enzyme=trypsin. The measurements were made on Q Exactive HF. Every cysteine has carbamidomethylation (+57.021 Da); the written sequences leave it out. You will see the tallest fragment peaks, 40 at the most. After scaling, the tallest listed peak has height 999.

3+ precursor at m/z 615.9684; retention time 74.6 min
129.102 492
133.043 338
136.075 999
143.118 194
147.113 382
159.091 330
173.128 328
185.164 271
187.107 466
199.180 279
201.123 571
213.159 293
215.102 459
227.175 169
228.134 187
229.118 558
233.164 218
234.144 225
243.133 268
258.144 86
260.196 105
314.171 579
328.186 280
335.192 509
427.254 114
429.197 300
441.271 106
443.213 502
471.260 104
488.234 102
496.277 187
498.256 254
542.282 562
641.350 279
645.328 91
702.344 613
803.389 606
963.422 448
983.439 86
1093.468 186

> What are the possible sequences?
LDVDVVLECTGFYTSK [0.99]

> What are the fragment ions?
129.102 y1-H2O; 133.043 immonium C(cam); 136.075 immonium Y; 147.113 y1; 185.164 internal-VL-CO; 187.107 internal-DV-CO; 201.123 a2; 213.159 internal-VL; 215.102 internal-DV; 229.118 b2; 234.144 y2; 243.133 internal-LE; 314.171 internal-VDV; 328.186 b3; 335.192 y3; 427.254 internal-DVVL; 429.197 internal-DVDV; 441.271 internal-VVLE; 443.213 b4; 498.256 y4; 542.282 b5; 641.350 b6; 645.328 y5; 702.344 y6; 803.389 y7; 963.422 y8

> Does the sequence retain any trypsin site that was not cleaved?
Zero missed sites.